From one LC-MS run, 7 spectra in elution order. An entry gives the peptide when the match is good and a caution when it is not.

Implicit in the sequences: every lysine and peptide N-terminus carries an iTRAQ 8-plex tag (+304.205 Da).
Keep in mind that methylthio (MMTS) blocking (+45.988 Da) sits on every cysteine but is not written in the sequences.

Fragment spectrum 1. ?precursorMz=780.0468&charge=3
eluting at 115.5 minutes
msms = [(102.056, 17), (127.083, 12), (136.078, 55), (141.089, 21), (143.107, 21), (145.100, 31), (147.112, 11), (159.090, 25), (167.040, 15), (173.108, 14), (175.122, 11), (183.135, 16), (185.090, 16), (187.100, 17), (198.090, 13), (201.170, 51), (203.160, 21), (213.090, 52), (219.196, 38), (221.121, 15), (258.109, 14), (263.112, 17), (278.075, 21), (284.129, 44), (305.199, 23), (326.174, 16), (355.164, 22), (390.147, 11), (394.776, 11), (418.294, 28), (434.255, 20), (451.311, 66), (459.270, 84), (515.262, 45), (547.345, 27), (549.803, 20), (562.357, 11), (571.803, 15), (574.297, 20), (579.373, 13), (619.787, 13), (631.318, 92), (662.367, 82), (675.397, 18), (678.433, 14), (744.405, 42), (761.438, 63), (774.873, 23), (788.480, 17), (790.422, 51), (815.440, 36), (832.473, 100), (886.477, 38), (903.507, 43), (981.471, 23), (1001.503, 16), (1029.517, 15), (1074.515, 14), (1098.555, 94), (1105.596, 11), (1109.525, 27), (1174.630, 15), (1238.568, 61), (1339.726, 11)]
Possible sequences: {"LEDVACQEPDAALGN(deam)GGLGR at M+2": "90%"}
Order not shown by the fragments: G16-G19
Assigned peaks:
y1 175.122
y5 459.270
y6 574.297
y7 631.318
y8 744.405
y9 815.440
y10 886.477
y11 1001.503
y12 1098.555
b1 418.294
b2 547.345
b3 662.367
b4 761.438
b5 832.473
b6 981.471
b7 1109.525
b8 1238.568
int PD 213.090
int QE 258.109
int QEP 355.164
imm E 102.056

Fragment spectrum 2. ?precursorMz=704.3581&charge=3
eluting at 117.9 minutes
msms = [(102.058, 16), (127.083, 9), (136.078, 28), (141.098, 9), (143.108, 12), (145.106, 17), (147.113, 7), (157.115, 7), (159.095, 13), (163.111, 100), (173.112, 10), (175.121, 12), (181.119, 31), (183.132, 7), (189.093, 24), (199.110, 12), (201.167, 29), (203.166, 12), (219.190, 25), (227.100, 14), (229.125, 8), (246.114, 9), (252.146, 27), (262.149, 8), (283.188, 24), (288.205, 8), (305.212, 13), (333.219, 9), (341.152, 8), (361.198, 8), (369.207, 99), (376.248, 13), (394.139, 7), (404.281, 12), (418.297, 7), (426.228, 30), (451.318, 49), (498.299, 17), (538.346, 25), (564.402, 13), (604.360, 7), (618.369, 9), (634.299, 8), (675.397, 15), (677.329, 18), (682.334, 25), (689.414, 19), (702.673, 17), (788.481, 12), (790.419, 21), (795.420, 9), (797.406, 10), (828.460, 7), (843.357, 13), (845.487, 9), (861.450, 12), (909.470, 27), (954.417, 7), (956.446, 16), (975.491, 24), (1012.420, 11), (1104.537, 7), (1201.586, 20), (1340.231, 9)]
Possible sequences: {"TM(ox)EINPENAIMEELR at M+1": "99%"}
Order not shown by the fragments: T1-E3, M11-E13
Assigned peaks:
y1 175.121
y2 288.205
y5 677.329
y6 790.419
y7 861.450
y8 975.491
y9 1104.537
y10 1201.586
b3 682.334
b4 795.420
b5 909.470
cleaved tag 305.212

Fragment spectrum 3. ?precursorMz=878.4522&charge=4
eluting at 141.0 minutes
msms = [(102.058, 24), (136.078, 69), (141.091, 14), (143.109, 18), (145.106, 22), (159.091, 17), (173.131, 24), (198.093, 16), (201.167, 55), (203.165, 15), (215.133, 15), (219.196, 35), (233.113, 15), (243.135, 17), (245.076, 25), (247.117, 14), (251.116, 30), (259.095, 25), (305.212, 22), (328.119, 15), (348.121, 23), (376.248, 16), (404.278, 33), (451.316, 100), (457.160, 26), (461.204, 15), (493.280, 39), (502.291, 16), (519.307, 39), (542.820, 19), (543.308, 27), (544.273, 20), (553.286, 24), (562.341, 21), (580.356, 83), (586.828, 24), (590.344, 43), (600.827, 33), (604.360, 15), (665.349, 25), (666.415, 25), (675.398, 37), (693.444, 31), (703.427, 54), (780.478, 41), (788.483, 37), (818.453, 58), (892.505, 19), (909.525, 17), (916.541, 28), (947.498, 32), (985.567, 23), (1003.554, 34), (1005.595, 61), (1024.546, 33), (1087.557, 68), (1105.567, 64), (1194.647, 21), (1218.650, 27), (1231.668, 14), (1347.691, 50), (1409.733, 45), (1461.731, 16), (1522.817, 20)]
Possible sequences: {"VDAIDEASLEYN(deam)YSIIGGTGLDESLEK": "45%", "VDAIDEASLEYNYSIIGGTGLDESLEK at M+1": "45%"}
Either deamidation, or the instrument picked a heavier isotope.
Assigned peaks for the first candidate:
y1 451.316
y2 580.356
y3 693.444
y4 780.478
y5 909.525
y6 1024.546
y8 1194.647
y11 1409.733
y12 1522.817
b1 404.278
b2 519.307
b3 590.344
b4 703.427
b5 818.453
b6 947.498
b8 1105.567
b9 1218.650
b10 1347.691
b8-H2O 1087.557
int LE 243.135
int DE 245.076
imm Y 136.078
cleaved tag 305.212

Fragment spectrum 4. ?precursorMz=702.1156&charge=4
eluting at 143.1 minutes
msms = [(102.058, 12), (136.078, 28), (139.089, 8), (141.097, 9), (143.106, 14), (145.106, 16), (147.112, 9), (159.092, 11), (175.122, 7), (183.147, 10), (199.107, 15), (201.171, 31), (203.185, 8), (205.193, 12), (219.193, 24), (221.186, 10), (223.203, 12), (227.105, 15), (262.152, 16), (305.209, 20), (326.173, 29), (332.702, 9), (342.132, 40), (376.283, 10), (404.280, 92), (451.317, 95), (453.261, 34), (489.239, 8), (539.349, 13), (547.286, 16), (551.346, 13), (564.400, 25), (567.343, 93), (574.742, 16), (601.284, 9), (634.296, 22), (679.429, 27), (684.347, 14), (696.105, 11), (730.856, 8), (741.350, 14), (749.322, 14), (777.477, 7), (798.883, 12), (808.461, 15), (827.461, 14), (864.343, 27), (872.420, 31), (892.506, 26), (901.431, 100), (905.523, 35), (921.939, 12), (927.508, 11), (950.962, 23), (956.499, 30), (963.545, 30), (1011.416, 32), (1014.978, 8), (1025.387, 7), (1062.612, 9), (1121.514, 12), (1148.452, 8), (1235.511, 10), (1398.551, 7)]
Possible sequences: {"VYPLDAVFDNPEDVPEDIK plus a sodium ion in place of a proton (+21.982 Da), site not determined": "90%"}
Assigned peaks:
y1 451.317
y2 564.400
y3 679.429
y4 808.461
y5 905.523
y5^2+ 453.261
y11^2+ 798.883
y12^2+ 872.420
y15^2+ 1014.978
b1 404.280
b2 567.343
b4 777.477
b5 892.506
b6 963.545
b7 1062.612
a1 376.283
a2 539.349
imm Y 136.078
cleaved tag 305.209

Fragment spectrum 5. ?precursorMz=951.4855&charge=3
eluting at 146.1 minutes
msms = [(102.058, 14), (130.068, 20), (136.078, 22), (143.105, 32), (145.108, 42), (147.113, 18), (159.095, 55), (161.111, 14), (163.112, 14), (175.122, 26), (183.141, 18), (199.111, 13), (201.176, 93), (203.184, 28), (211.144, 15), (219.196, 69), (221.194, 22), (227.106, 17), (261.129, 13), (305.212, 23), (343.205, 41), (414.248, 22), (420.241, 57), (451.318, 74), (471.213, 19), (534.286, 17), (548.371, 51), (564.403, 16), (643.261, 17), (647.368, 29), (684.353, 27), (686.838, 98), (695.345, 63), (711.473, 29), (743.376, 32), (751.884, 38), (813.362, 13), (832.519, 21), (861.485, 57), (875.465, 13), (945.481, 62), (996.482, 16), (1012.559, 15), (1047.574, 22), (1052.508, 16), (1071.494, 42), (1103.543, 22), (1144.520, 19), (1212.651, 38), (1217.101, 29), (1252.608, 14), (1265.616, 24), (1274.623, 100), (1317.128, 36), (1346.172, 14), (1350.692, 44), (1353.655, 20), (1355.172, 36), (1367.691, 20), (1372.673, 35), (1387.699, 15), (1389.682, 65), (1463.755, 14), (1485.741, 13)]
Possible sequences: {"DNLTLWTSDIPEEGEDFLK and a sodium ion in place of a proton (+21.982 Da), position not fixed by the fragments": "90%"}
Assigned peaks:
y1 451.318
y2 564.403
y3 711.473
y6 1012.559
y9 1367.691
y9^2+ 684.353
y14^2+ 996.482
y16^2+ 1103.543
y18^2+ 1217.101
b1 420.241
b2 534.286
b3 647.368
b5 861.485
b6 1047.574
b9 1372.673
b10 1485.741
y9-NH3 1350.692
y10-NH3 1463.755
precursor-H2O^3+ 945.481
cleaved tag 305.212

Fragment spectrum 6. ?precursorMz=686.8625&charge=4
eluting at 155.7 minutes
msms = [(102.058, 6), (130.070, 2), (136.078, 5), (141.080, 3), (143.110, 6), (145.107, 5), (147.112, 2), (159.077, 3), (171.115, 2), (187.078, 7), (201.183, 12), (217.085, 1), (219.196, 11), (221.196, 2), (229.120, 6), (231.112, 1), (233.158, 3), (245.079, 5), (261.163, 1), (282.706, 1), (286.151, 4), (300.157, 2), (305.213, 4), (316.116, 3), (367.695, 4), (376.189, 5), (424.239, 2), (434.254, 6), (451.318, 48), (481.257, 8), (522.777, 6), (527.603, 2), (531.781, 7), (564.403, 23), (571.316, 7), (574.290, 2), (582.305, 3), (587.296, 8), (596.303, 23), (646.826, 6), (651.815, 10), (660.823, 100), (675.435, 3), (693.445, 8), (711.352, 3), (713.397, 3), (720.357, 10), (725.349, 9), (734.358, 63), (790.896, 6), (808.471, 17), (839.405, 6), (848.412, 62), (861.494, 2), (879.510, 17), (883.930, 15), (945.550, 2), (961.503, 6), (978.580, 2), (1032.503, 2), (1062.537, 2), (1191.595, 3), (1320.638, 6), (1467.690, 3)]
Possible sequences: {"EHYLNTEEFIDAVAN(deam)ELK": "99%"}
Order not shown by the fragments: none
Assigned peaks:
y1 451.318
y2 564.403
y2^2+ 282.706
y3 693.445
y4 808.471
y5 879.510
y6 978.580
b1 434.254
b2 571.316
b3^2+ 367.695
b4^2+ 424.239
b5 961.503
b5^2+ 481.257
b6^2+ 531.781
b7 1191.595
b7^2+ 596.303
b8 1320.638
b8^2+ 660.823
b9 1467.690
b9^2+ 734.358
b10^2+ 790.896
b11^2+ 848.412
b12^2+ 883.930
y3-H2O 675.435
y5-H2O 861.494
b6-H2O^2+ 522.777
b7-H2O^2+ 587.296
b8-H2O^2+ 651.815
b9-H2O^2+ 725.349
b11-H2O^2+ 839.405
int ID 229.120
int N(deam)E 245.079
int IDA 300.157
int AN(deam)E 316.116
int FID 376.189
imm Y 136.078
cleaved tag 305.213

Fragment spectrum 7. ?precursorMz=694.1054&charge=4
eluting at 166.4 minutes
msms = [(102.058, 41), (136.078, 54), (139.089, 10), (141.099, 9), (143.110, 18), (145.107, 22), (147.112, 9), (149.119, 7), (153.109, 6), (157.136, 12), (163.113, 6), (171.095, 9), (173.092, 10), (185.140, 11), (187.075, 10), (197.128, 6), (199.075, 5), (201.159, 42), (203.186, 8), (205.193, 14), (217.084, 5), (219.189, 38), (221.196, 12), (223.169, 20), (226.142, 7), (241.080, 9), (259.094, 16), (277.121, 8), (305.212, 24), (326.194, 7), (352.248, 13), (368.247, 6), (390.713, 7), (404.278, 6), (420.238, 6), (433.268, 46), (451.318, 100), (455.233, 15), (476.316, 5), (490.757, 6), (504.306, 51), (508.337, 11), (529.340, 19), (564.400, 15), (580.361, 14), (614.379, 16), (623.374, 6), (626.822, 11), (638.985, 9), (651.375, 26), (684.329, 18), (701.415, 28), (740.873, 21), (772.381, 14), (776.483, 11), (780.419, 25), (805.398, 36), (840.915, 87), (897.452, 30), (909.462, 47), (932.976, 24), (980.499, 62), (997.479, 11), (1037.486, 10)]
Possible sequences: {"QAFEEAIAELDTLGEESYK with a sodium ion in place of a proton (+21.982 Da) (unlocalised)": "90%"}
Assigned peaks:
y1 451.318
y2 614.379
y3 701.415
y9^2+ 684.329
y10^2+ 740.873
y11^2+ 805.398
y12^2+ 840.915
y13^2+ 897.452
y14^2+ 932.976
b1 433.268
b2 504.306
b3 651.375
b4 780.419
b5 909.462
b6 980.499
a2 476.316
a3 623.374
int ES 217.084
int EE-H2O 241.080
int EE 259.094
imm Y 136.078
cleaved tag 305.212

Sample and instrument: Species listed for the study: Lupinus albus and Lupinus mutabilis. The study asks how sugar starvation and asparagine feeding change the proteome of lupin embryonic axes, with a focus on lipid breakdown, peroxisomes and autophagy. Embryonic axes of white lupin and Andean lupin were isolated from imbibed seeds and cultured for 96 h in the dark on Heller medium with or without 60 mM sucrose, each with or without 35 mM asparagine. Proteins were compared by multiplexed iTRAQ labelling in three independent experiments. Sample details: material: embryonic axes; time: 96 h in vitro culture; medium: Heller medium. The digesting enzyme was trypsin. Instrument for these spectra: Q Exactive.